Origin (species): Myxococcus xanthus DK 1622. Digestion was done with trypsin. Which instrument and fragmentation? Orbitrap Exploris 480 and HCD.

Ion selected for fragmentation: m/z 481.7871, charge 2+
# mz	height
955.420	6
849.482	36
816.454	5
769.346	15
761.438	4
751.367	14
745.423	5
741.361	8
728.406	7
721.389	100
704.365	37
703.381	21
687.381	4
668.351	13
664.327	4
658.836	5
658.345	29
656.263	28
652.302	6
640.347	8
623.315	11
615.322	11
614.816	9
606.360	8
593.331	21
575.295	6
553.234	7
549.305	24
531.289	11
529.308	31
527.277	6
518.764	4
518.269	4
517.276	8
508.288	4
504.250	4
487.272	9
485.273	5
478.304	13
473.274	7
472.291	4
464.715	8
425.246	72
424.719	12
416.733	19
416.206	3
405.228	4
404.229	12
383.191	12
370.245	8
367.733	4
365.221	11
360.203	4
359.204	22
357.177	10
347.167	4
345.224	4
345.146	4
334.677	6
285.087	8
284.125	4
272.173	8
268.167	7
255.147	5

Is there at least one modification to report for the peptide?
The answer is no.

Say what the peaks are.
357.18	int(QDL)
365.22	y3
370.25	b3
416.73	y7-NH3++
425.25	y7++
473.27	prec-NH3++
478.30	y4
485.27	b4
593.33	y5
703.38	y6-H2O
704.37	y6-NH3
721.39	y6
728.41	b6-NH3
745.42	b6
816.45	b7
849.48	y7

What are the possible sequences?
IKQDLFAK (prob. 0.99)

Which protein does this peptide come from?
3-hydroxyacyl-CoA dehydrogenase (MXAN_5136, Q1D233), residues 109 to 116.

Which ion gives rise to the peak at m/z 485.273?
You are looking at b4 at m/z 485.273, which corresponds to the first 4 residues (IKQD), charge 1+.